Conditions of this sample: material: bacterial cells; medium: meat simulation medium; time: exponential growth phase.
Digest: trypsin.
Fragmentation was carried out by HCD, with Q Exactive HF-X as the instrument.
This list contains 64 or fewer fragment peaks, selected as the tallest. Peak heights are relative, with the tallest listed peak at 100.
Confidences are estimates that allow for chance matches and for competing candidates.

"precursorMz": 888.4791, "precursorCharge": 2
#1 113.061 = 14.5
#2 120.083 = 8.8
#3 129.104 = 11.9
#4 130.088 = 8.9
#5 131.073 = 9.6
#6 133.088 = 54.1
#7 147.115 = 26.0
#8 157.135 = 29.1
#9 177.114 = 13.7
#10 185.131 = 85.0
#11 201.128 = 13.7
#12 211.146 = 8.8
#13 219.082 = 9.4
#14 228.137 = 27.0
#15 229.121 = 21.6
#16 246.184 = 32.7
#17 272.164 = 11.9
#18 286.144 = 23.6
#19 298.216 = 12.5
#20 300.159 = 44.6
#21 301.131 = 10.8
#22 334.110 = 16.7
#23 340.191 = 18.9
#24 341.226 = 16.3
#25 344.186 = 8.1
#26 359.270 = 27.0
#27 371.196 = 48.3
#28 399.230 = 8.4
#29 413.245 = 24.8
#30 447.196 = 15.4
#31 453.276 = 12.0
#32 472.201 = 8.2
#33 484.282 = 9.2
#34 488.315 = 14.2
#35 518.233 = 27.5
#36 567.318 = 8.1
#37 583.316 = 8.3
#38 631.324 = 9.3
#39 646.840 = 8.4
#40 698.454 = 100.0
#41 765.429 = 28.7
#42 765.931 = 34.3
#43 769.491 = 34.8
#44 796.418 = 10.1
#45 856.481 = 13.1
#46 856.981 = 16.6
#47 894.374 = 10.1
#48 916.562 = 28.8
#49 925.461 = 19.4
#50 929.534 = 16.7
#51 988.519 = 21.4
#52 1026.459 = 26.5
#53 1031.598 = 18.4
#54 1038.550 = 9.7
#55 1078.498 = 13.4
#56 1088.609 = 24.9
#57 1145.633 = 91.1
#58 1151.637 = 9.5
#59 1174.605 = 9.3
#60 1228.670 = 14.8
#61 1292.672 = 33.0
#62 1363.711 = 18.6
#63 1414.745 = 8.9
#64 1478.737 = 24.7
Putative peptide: IAIDAM[+15.9949]GGDFAPLEIVK
Chance of being right: 99%
Calculated monoisotopic mass: 1774.9175 Da
Mass error: +14.7 ppm
Share of listed intensity explained: 70%
Cleavages seen: 14 of 16
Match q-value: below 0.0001
Peak assignments: y1 +K = 147.115; y2 +V = 246.184; y3 +I = 359.270; y4 +E = 488.315; y6 +PL = 698.454; y7 +A = 769.491; y8 +F = 916.562; y9 +D = 1031.598; y10 +G = 1088.609; y11 +G = 1145.633; y12 +M[+15.9949] = 1292.672; y12++ = 646.840; y13 +A = 1363.711; y14 +D = 1478.737; y15++ +I = 796.418; b2 +IA = 185.131; b3 +I = 298.216; b4 +D = 413.245; b5 +A = 484.282; b6 +M[+15.9949] = 631.324; b11 = 1078.498; y1-H2O = 129.104; y1-NH3 = 130.088; y12-CH4SO = 1228.670; y14-CH4SO = 1414.745; b6-CH4SO = 567.318; a2 = 157.135; parent-CH4SO++ = 856.481; int. ID-CO = 201.128; int. PL = 211.146; int. AM[+15.9949] = 219.082; int. ID = 229.121; int. AID = 300.159; int. DAM[+15.9949] = 334.110; int. PLE = 340.191; int. AIDA = 371.196; int. IDAM[+15.9949] = 447.196; int. PLEI = 453.276; Imm-F = 120.083; parent-CH4SO++ isotope = 856.981